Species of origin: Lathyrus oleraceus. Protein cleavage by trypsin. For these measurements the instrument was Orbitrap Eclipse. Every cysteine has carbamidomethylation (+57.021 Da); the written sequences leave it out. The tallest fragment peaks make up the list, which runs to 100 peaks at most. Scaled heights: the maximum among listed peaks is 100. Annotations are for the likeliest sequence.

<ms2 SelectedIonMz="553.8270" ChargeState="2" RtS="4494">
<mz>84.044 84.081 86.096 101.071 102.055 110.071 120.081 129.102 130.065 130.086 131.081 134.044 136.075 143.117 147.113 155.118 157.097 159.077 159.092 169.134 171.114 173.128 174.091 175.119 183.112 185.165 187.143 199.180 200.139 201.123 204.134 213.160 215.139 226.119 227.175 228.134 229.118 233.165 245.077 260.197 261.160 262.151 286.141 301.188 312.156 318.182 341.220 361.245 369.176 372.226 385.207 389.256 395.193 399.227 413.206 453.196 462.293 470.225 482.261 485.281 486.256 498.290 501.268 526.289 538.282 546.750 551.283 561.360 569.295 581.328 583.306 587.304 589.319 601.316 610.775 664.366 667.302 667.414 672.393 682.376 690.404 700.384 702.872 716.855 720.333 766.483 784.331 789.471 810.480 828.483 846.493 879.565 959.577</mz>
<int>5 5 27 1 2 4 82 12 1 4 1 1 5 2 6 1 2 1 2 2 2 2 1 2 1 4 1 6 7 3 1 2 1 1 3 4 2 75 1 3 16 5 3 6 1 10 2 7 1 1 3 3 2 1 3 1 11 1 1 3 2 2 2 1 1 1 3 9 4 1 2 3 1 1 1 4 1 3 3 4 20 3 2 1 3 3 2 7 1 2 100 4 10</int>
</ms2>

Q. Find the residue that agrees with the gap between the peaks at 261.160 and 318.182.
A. Measured gap 57.022 versus residue mass 57.021: a match to glycine (G).

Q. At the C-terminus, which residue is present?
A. K (lysine).

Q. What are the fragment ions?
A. {"84.044": "Imm-E-H2O", "84.081": "Imm-K-NH3", "86.096": "Imm-L/I", "102.055": "Imm-E", "120.081": "Imm-F", "129.102": "y1-H2O", "130.086": "y1-NH3", "143.117": "LG-CO internal", "147.113": "y1", "157.097": "GV internal", "171.114": "LG internal", "173.128": "VT-CO internal", "183.112": "VT-H2O internal", "187.143": "TL-CO internal", "201.123": "VT internal", "215.139": "TL internal", "229.118": "VE internal", "233.165": "a2", "260.197": "y2", "261.160": "b2", "286.141": "GVE internal", "318.182": "b3", "361.245": "y3", "385.207": "GVEV internal", "399.227": "LGVE internal", "462.293": "y4", "561.360": "y5", "672.393": "y6-H2O", "690.404": "y6", "789.471": "y7", "828.483": "y8-H2O", "846.493": "y8", "959.577": "y9"}

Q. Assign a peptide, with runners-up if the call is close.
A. FLGVEVTTLK
Probability: 0.99

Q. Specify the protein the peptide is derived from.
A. ADP,ATP carrier protein (KIW84_058264, A0A9D5AM61, Pisum sativum), residues 99 to 108.

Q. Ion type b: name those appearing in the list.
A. b2 and b3.